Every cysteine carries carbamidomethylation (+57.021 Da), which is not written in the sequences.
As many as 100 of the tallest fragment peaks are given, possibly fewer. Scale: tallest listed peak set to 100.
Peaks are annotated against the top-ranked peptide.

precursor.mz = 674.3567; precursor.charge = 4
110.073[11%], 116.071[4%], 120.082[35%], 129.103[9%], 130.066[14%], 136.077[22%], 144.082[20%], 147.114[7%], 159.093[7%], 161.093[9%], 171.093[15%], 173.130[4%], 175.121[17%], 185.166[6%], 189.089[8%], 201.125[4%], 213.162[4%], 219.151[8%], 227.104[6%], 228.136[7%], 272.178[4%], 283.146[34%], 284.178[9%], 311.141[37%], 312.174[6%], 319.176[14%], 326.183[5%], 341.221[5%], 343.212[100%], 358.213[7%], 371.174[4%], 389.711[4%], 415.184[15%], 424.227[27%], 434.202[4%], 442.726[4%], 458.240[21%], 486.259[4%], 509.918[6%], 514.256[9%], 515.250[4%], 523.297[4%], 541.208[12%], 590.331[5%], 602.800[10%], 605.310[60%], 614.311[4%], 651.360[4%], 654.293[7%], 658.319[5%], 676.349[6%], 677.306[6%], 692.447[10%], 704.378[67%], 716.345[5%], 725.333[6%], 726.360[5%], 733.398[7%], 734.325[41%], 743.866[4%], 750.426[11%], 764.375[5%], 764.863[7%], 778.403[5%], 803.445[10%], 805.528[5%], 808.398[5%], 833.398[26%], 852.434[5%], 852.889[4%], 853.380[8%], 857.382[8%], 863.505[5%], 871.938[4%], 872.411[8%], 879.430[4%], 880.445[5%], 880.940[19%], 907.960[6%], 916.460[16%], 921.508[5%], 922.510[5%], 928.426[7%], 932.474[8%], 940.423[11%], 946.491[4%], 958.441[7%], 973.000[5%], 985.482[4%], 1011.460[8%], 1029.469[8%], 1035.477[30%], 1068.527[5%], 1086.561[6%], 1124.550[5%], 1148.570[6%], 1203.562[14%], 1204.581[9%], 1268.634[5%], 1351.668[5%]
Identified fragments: 343.21 [y3]; 704.38 [y6]; 605.31 [y5]; 311.14 [b2]; 120.08 [imm(F)]; 283.15 [a2]; 424.23 [b3]; 136.08 [imm(Y)]; 458.24 [y4]; 880.94 [y17 2+]; 175.12 [y1]; 916.46 [y18 2+]; 750.43 [b7]; 803.45 [y7]; 228.14 [int GGL]; 185.17 [int LV-CO]; 227.10 [int EP]; 1086.56 [y22 2+]; 852.43 [y16 2+]; 341.22 [int GGLL]; 326.18 [y3-NH3]; 973.00 [y19 2+]; 863.51 [b8]; 871.94 [y17-H2O 2+]; 946.49 [b19 2+]; 201.13 [int TV]; 173.13 [int TV-CO]; 213.16 [int LV]; 523.30 [b4]
Match: FYLVGGLLAGGAREPSSDTVVFDPAR - 99%
Modified residues: none
Formula: C122H188N32O37
Theoretical neutral mass: 2693.3813 Da
Mass error: +6.1 ppm
Intensity explained: 49%
Protein match: Kelch domain-containing protein 9 (KLHDC9, Q8NEP7)
Residues: 40-65
Species: Homo sapiens
Order taken from the database: F1-Y2, G5-L7, G11-T19, P24-A25

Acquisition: Sampled organism(s): Homo sapiens. Digestion of the proteins employed trypsin. The method of fragmentation was HCD.